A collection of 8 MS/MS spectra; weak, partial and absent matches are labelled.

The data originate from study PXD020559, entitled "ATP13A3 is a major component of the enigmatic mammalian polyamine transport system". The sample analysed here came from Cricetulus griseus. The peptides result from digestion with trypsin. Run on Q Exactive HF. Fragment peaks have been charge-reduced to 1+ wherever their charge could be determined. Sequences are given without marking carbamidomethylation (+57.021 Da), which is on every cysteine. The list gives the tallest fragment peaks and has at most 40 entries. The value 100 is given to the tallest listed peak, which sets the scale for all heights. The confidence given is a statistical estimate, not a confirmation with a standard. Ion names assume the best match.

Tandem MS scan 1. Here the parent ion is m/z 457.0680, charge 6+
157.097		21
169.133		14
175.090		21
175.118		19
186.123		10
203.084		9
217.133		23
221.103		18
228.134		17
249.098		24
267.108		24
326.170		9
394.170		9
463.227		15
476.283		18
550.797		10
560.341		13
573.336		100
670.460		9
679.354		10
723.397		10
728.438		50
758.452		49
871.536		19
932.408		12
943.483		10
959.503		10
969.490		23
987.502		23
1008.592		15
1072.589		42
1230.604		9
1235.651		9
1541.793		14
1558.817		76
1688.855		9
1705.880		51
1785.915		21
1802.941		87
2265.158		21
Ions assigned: 175.118 y1 +R, 476.283 y4 +STI, 573.336 y5 +P, 758.452 y7 +GK, 871.536 y8 +I, 1008.592 y9 +H, 1558.817 y15, 1705.880 y16 +F, 1802.941 y17 +P, 2265.158 y21, 157.097 b2 +GV, 228.134 b3 +A, 186.123 y3-H2O 2+, 1541.793 y15-NH3, 1688.855 y16-NH3, 1785.915 y17-NH3, 175.090 internal AM-CO, 203.084 internal AM, 249.098 internal EH-H2O, 267.108 internal EH, 326.170 internal PVE, 463.227 internal PVEH
Peptide: GVAMNPVEHPFGGGNHQHIGKPSTIR
Chance of being right: 0.90
Elemental formula: C119H185N39O34S
Precursor error: -0.9 ppm
Precursor neutral mass: 2736.364 Da

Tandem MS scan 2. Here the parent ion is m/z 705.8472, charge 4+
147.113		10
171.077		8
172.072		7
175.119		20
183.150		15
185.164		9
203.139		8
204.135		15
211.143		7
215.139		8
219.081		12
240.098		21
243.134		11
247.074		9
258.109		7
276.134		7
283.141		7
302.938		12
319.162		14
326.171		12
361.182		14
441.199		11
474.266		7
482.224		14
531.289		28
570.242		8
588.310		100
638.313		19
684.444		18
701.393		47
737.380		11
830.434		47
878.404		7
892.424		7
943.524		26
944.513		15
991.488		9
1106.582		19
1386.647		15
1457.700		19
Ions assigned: 175.119 y1 +R, 361.182 y3 +GE, 474.266 y4 +L, 531.289 y5 +G, 588.310 y6 +G, 701.393 y7 +L, 830.434 y8 +E, 943.524 y9 +L, 1106.582 y10 +Y, 258.109 b2 +EQ, 240.098 b2-H2O, 183.150 internal PL-CO, 211.143 internal PL, 215.139 internal EL-CO, 243.134 internal EL, 276.134 internal FQ, 326.171 internal PLD, 441.199 internal PLDD, 570.242 internal PLDDE
Peptide: EQPLDDELKDAFQNAYLELGGLGER
Chance of being right: 0.90
Elemental formula: C123H190N32O44
Precursor error: -0.6 ppm
Precursor neutral mass: 2819.360 Da

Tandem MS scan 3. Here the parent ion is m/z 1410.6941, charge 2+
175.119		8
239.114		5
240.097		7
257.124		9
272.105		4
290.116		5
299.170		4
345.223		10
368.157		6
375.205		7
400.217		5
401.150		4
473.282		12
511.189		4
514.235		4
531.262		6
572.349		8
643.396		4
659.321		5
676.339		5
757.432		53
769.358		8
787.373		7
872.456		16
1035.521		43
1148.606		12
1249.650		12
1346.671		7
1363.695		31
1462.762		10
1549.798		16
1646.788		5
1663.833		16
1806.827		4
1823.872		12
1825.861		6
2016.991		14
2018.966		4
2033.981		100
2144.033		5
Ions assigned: 175.119 y1 +R, 345.223 y3 +GL, 473.282 y4 +Q, 572.349 y5 +V, 757.432 y7 +NA, 872.456 y8 +D, 1035.521 y9 +Y, 1148.606 y10 +I, 1249.650 y11 +T, 1363.695 y12 +N, 1462.762 y13 +V, 1549.798 y14 +S, 1663.833 y15 +N, 1823.872 y16 +C, 290.116 b3 +MTG, 531.262 b5 +LQ, 659.321 b6 +Q, 787.373 b7 +Q, 1346.671 y12-NH3, 1806.827 y16-NH3, 2016.991 y18-NH3, 2144.033 y19-H2O, 272.105 b3-H2O, 514.235 b5-NH3, 769.358 b7-H2O, 257.124 internal QQ, 299.170 internal GLQ, 400.217 internal TGLQ
Peptide: MTGLQQQPLCNSVNTIYDNAVQGLR
Chance of being right: 0.99
Elemental formula: C118H194N36O40S2
Precursor error: +1.5 ppm
Precursor neutral mass: 2819.374 Da

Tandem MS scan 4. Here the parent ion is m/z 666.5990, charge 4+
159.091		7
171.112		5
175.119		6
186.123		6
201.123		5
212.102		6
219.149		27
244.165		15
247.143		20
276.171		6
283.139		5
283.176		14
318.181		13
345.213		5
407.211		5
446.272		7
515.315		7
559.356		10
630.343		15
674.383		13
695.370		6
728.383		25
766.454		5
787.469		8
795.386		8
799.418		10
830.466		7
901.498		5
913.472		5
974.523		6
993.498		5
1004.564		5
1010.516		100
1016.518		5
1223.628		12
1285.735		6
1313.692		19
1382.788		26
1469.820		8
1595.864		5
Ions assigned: 244.165 y2 +PK, 630.343 y6, 830.466 y8 +SL, 901.498 y9 +A, 1016.518 y10 +D, 1313.692 y13 +PTV, 1595.864 y16 +PGK, 276.171 b2 +FK
Peptide: FKM(ox)PSFGVSAPGKPTVDASLEVASPK
Chance of being right: 0.50
Next best: FKMPSFGVSAP(ox)GKPTVDASLEVASPK (0.35)
Localization is not certain.
Protein match: Protein AHNAK2 isoform X2 (Ahnak2, A0A9J7FZR3)
Precursor neutral mass: 2662.367 Da

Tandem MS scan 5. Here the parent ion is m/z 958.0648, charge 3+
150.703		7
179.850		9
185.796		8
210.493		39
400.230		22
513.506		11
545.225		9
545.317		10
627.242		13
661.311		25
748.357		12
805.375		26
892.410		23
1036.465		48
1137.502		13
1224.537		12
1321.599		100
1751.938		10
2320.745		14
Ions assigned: 400.230 y4, 748.357 y8, 805.375 y9 +G, 892.410 y10 +S, 1036.465 y12 +GS, 1137.502 y13 +T, 1224.537 y14 +S, 1321.599 y15 +P, 661.311 y15 2+, 627.242 b8
Peptide: GGGGHSSSSSSSGSGSGSGSPSTGSSGSSSSPGAR
Chance of being right: 0.90
Elemental formula: C105H170N40O55
Precursor error: -0.3 ppm
Protein match: Aspartyl/asparaginyl beta-hydroxylase (Asph, A0A8C2MVD9)
Precursor neutral mass: 2871.173 Da

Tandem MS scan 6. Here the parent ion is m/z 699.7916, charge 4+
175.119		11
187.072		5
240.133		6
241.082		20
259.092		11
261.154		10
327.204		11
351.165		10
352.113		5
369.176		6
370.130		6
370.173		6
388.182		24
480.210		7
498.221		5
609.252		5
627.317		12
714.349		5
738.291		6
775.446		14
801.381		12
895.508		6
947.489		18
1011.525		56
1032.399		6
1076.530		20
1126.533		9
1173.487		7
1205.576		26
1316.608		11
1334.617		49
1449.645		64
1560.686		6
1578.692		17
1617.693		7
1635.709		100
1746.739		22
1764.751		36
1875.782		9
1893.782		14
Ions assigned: 175.119 y1 +R, 775.446 y6, 947.489 y8 +GD, 1076.530 y9 +E, 1205.576 y10 +E, 1334.617 y11 +E, 1449.645 y12 +D, 1578.692 y13 +E, 1635.709 y14 +G, 1764.751 y15 +E, 1893.782 y16 +E, 1032.399 b8, 1316.608 y11-H2O, 1560.686 y13-H2O, 1617.693 y14-H2O, 1746.739 y15-H2O, 1875.782 y16-H2O, 240.133 b2-H2O, 369.176 b3-H2O, 498.221 b4-H2O, 187.072 internal EG, 241.082 internal EE-H2O, 259.092 internal EE
Peptide: EKEEEEEEEGEDEEEGDRETTIR
Chance of being right: 0.99
Elemental formula: C109H170N30O56
Precursor error: -0.1 ppm
Precursor neutral mass: 2795.137 Da

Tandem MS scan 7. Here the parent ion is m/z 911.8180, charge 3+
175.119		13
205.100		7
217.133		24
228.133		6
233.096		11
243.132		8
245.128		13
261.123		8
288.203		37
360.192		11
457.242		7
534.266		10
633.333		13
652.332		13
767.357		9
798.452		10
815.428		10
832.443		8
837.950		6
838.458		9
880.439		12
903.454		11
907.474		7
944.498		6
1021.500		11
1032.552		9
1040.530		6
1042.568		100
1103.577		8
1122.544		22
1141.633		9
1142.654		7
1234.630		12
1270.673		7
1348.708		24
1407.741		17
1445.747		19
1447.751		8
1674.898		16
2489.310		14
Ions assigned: 175.119 y1 +R, 288.203 y2 +I, 798.452 y7, 1042.568 y9 +PF, 1141.633 y10 +V, 1270.673 y11 +E, 1407.741 y12 +H, 1674.898 y15 +PAV, 837.950 y15 2+, 2489.310 y22, 245.128 b2 +FP, 1445.747 b13-H2O, 217.133 a2, 228.133 internal IN, 261.123 internal PY, 360.192 internal PYV, 457.242 internal PPYV, 534.266 internal PAVHE, 633.333 internal PAVHEV, 838.458 y15 2+ isotope
Peptide: FPPYVINLDPAVHEVPFPANIDIR
Chance of being right: 0.90
Elemental formula: C130H193N31O34
Precursor error: -0.2 ppm
Protein match: GPN-loop GTPase (Gpn1, G3GW97)
Precursor neutral mass: 2732.432 Da

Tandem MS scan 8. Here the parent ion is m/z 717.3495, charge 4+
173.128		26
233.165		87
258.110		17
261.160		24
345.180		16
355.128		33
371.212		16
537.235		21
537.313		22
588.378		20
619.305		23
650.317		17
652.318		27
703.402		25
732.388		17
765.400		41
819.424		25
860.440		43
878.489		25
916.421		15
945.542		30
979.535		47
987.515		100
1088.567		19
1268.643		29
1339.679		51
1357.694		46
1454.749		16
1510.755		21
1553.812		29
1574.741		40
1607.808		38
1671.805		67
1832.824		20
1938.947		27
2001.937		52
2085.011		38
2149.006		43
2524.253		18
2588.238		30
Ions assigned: 588.378 y5, 703.402 y6 +D, 945.542 y8 +NK, 1574.741 y13, 1671.805 y14 +P, 916.421 y15 2+ +C, 2001.937 y17 +GI, 2149.006 y18 +F, 261.160 b2 +FI, 345.180 y3-NH3, 1510.755 y13-CH4SO, 1607.808 y14-CH4SO, 2085.011 y18-CH4SO, 2588.238 y22-H2O, 371.212 b3-H2O, 233.165 a2
Peptide: FIQESIFGICPHM(ox)TEDNKDLIQSK
Chance of being right: 0.90
Elemental formula: C125H196N32O41S2
Precursor error: +0.4 ppm
Precursor neutral mass: 2865.369 Da